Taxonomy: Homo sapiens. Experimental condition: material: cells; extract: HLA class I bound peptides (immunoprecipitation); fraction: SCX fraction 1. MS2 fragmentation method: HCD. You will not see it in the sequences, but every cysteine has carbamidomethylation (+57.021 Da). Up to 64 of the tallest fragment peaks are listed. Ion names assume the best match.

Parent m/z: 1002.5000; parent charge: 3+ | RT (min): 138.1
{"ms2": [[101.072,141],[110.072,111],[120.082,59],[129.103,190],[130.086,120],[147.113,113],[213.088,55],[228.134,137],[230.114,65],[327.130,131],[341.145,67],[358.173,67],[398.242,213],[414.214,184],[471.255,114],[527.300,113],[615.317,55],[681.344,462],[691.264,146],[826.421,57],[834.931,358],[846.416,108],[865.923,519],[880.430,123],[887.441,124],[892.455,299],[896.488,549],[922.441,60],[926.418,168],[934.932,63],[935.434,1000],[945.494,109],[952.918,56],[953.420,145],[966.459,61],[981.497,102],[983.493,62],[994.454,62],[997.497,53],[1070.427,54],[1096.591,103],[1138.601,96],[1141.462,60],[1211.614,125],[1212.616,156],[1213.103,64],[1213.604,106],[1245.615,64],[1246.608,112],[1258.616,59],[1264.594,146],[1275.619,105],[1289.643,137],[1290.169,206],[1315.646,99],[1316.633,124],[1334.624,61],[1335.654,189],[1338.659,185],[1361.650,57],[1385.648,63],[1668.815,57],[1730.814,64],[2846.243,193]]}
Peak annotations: y19++ at 865.923; y7 at 681.344; y4 at 398.242; y1-H2O at 129.103; y26++ at 1212.616; y13 at 1264.594; imm(Q) at 101.072; y28++ at 1289.643; y1-NH3 at 130.086; y1 at 147.113; y13-H2O at 1246.608; b14 at 1275.619; y10 at 981.497; GEPG internal at 341.145; y19 at 1730.814; b14-NH3 at 1258.616; y14 at 1361.650
Best candidate: GDTGPPGPQGLQGLPGTGGPPGEN(deam)GKPGEPGPK 90%
Elemental formula: C129H201N37O46
Monoisotopic mass: 3004.4526 Da
Mass error: +8.5 ppm
Share of listed intensity explained: 30%
Bonds covered: 9 of 32
Protein's organism: Homo sapiens
Order taken from the database: G1-P5, P6-G7, P8-L14, P15-G19, P21-E23, N24-K26, P27-E29, P30-P32